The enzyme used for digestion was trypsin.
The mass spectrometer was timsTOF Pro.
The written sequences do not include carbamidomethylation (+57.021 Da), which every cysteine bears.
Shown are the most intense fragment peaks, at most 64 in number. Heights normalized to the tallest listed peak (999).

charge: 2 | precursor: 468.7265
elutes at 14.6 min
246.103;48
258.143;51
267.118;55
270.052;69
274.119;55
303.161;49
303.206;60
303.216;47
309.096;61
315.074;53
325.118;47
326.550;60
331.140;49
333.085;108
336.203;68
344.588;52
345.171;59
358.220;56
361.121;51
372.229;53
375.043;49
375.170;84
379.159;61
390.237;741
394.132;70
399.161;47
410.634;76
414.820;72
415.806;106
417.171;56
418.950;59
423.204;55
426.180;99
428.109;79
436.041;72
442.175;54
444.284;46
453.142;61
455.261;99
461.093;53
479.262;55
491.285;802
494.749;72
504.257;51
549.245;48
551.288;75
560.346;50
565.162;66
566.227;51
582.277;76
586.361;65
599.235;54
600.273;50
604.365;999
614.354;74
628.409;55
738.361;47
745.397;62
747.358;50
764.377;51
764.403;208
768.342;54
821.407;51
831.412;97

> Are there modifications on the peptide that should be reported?
Modifications to report: none.

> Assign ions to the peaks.
303.206 [y3]; 390.237 [y4]; 491.285 [y5]; 604.365 [y6]; 764.403 [y7]; 821.407 [y8]; 333.085 [b3]; 372.229 [y4-H2O]; 586.361 [y6-H2O]; 747.358 [y7-NH3]; 315.074 [b3-H2O]; 375.170 [int(CIT)]

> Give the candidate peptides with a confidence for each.
DGCITSVGK
Probability correct: 0.99

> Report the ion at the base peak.
The m/z 604.365 peak is y6, meaning the last 6 residues (ITSVGK), charge 1+.

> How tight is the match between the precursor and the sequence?
m/z calculated: 468.7264. Resulting error: +0.2 ppm.